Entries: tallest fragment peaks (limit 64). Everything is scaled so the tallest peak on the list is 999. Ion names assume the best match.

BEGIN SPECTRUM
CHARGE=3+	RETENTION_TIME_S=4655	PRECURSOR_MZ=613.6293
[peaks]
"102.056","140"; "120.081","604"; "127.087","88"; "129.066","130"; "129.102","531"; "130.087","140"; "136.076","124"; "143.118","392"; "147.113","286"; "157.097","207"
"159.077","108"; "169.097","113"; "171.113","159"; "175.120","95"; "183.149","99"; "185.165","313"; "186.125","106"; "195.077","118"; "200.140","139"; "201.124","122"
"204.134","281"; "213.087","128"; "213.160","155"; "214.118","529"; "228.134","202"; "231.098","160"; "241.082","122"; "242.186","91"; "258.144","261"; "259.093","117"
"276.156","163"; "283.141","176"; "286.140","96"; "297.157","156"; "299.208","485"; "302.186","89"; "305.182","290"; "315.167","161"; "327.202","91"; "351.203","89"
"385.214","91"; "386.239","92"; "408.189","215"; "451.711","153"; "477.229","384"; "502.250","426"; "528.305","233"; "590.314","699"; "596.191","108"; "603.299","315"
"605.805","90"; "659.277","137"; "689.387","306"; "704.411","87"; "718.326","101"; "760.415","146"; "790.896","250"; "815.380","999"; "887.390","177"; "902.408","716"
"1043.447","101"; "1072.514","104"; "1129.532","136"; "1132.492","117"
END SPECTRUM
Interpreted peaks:
| m/z | ion |
|---|---|
| 147.113 | y1 |
| 204.134 | y2 |
| 305.182 | y3 |
| 477.229 | y4 |
| 590.314 | y5 |
| 689.387 | y6 |
| 760.415 | y7 |
| 790.896 | y14(2+) |
| 259.093 | b2 |
| 129.102 | y1-18 |
| 130.087 | y1-17 |
| 186.125 | y2-18 |
| 241.082 | b2-18 |
| 659.277 | b5-18 |
| 887.390 | b7-18 |
| 1132.492 | b10-18 |
| 102.056 | a1 |
| 231.098 | a2 |
| 258.144 | int(SAV) |
| 120.081 | immonium F |
Possible peptides: {"EEFDRLDSSAVLD(cam)TGK": "probable, 90%"}
Modified residues: carbamidomethylation on D13
Elemental formula: C77H123N21O31
Error: -1.8 ppm
Share of listed intensity explained: 37%
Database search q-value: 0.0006
From protein: Leucine-rich PPR motif-containing protein, mitochondrial (LRPPRC, P42704)
Residues: 735-750
Residues the ladder does not order: F3-S9

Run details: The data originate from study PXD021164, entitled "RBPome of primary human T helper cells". Species of origin: Homo sapiens. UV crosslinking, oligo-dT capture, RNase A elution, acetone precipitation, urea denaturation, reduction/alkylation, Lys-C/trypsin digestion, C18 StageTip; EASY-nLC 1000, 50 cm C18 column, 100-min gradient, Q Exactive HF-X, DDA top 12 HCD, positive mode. For digestion, trypsin was used. Acquired with HCD fragmentation.